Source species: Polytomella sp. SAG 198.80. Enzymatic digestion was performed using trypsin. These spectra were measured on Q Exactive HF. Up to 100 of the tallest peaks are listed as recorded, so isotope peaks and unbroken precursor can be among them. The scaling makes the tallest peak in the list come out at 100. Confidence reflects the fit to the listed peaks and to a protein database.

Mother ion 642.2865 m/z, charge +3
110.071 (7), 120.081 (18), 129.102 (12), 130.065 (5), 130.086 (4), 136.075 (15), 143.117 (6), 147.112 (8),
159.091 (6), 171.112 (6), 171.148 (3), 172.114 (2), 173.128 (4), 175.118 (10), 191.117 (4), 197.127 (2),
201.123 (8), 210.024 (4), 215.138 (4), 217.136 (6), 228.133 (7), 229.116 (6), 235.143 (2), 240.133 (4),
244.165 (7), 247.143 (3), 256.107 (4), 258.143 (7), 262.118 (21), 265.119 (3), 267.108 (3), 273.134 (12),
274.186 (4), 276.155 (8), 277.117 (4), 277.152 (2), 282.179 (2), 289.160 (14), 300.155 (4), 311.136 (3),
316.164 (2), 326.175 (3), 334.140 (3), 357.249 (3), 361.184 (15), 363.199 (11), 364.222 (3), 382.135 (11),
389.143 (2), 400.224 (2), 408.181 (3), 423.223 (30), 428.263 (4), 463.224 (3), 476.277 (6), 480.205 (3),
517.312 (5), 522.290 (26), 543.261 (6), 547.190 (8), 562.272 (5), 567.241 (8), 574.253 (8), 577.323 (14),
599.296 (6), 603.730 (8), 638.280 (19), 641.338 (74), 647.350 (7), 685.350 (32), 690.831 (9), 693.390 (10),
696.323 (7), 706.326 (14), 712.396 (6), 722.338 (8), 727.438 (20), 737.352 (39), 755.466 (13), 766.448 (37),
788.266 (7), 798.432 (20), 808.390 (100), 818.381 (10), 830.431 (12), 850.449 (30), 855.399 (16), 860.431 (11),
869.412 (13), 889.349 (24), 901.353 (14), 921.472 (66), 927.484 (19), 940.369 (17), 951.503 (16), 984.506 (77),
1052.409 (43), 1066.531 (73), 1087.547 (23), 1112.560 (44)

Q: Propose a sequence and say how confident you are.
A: NWDEHMQGELYVFEK [confident]

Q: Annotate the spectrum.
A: 110.071 imm. H, 120.081 imm. F, 129.102 y1-H2O+, 130.086 y1-NH3+, 136.075 imm. Y, 147.112 y1+, 159.091 imm. W, 258.143 y2-H2O+, 273.134 a2+, 276.155 y2+, 300.155 int GEL, 382.135 int DEH, 423.223 y3+, 522.290 y4+, 685.350 y5+, 690.831 y11++, 798.432 y6+, 927.484 y7+, 984.506 y8+, 1112.560 y9+

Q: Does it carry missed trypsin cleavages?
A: There are none.

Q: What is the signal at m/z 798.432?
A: m/z 798.432 = y6+; the last 6 residues (LYVFEK), charge 1+.

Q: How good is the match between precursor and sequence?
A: The computed m/z is 642.2893; the error is therefore -4.4 ppm.

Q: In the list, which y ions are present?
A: y1, y2, y3, y4, y5, y6, y7, y8, y9 and y11.